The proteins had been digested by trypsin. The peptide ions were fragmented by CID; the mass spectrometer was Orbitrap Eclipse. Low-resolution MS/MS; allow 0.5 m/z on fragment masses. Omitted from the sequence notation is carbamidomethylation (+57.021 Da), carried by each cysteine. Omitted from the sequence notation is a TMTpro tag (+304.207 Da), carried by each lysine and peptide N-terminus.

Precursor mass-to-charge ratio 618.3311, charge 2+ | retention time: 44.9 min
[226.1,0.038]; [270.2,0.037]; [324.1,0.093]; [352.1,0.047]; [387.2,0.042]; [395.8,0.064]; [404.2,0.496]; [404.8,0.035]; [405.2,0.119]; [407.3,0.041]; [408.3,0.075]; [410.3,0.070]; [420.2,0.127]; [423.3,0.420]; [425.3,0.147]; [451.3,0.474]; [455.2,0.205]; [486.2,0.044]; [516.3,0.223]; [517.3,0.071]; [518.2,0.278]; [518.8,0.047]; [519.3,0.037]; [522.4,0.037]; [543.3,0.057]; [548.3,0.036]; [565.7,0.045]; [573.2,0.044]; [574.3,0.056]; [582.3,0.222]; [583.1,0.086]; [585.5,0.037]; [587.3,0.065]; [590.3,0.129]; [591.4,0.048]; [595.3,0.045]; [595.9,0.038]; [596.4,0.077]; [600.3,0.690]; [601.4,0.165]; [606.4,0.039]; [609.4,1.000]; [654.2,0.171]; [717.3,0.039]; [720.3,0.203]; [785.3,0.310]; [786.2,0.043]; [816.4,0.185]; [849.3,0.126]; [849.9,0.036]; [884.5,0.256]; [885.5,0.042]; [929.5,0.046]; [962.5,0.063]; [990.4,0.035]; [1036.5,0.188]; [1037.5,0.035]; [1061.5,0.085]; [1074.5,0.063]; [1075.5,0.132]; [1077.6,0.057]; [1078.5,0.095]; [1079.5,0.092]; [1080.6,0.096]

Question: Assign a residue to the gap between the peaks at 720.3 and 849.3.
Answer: It works out to 129.0, which fits glutamate (E) (residue mass 129.0).

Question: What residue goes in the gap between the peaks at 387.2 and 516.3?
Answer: The spacing comes out at 129.1. That corresponds to glutamate (E), residue mass 129.0.

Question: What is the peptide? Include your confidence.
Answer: DAGGDEIVR (99%)

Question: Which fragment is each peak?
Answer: y3 (387.2), b1 (420.2), y4 (516.3), y4 iso1 (517.3), b3 (548.3), b4-H2O (587.3), parent-H2O²⁺ (609.4), b5 (720.3), y8 (816.4), b6 (849.3), b7 (962.5), b8 (1061.5)

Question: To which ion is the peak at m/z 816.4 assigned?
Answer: m/z 816.4 is due to y8, that is, the last 8 residues (AGGDEIVR), charge 1+.